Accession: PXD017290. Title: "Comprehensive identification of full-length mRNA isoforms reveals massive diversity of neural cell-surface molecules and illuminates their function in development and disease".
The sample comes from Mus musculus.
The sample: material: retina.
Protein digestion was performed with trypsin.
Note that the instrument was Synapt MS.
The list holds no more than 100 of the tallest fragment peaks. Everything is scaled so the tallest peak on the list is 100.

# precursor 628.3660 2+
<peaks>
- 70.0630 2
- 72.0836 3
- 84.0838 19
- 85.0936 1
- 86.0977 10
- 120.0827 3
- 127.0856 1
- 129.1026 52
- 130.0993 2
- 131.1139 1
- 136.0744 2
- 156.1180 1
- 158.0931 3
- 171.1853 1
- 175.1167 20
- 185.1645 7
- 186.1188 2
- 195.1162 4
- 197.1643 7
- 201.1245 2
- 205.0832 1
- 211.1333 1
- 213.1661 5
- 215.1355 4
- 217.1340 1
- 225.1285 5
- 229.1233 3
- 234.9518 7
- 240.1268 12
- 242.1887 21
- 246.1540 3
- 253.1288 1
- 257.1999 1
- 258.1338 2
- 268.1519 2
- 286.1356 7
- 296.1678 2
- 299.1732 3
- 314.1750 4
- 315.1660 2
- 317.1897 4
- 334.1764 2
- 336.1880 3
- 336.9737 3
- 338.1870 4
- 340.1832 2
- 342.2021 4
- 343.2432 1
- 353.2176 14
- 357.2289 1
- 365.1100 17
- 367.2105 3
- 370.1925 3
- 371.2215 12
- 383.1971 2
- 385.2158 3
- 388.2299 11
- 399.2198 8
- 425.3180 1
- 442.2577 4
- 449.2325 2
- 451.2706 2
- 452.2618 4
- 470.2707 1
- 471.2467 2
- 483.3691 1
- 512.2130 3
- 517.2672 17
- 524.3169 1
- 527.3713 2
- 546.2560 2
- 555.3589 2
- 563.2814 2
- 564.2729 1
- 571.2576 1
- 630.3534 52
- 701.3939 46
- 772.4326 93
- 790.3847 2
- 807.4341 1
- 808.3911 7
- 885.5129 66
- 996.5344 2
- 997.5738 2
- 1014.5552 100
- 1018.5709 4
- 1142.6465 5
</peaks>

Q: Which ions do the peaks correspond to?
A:
ion	m/z
y10	1014.5552
y8	772.4326
y9	885.5129
y6	630.3534
y7	701.3939
b2	242.1887
y1	175.1167
y5	517.2672
b3-H2O	353.2176
b3	371.2215
y4	388.2299
Imm-L/I	86.0977
y11	1142.6465
y7-H2O^2	342.2021
y3	317.1897
internal ELA	314.1750
internal KELA	442.2577
y2-NH3	229.1233
y2	246.1540
y1-NH3	158.0931
y10-H2O	996.5344
b5	555.3589
a3	343.2432
b9^2	470.2707

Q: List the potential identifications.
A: {"LKELAALEAAAR": 0.99}